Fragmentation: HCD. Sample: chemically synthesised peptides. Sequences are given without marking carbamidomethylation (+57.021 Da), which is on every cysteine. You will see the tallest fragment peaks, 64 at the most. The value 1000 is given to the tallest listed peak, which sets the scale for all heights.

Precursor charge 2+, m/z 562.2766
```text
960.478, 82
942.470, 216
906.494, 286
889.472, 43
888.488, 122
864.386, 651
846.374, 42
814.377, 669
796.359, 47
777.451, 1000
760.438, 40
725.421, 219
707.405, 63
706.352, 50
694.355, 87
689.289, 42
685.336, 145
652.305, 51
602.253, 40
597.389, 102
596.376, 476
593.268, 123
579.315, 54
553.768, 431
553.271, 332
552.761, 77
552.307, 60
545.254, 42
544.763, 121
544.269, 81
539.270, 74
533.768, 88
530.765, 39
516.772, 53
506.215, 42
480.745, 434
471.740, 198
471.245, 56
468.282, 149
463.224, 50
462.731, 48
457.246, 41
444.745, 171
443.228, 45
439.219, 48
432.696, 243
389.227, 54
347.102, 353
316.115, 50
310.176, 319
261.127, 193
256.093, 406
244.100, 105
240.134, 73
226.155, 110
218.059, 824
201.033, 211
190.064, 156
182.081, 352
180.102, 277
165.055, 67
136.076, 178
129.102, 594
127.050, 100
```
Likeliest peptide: GCEPKLEKY
How sure: 99%
Other candidates: none in contention
Elemental formula: C49H78N12O16S | Monoisotopic mass: 1122.5379 Da | Explained intensity: 58% | Measured neutral mass: 1122.539 Da | Residues whose order the peaks leave open: P4-K5
Peak labels: 136.076: imm Y, 182.081: y1, 190.064: a2, 218.059: b2, 226.155: internal-PK, 310.176: y2, 347.102: b3, 389.227: y6++, 439.219: y3, 444.745: y7-H2O++, 462.731: b8-H2O++, 463.224: b8-NH3++, 468.282: internal-EPKL, 471.740: b8++, 533.768: y8++, 552.307: y4, 553.271: precursor-H2O++, 553.768: precursor-NH3++, 596.376: internal-PKLEK, 685.336: b6, 777.451: y6, 796.359: b7-H2O, 814.377: b7, 888.488: y7-H2O, 889.472: y7-NH3, 906.494: y7, 942.470: b8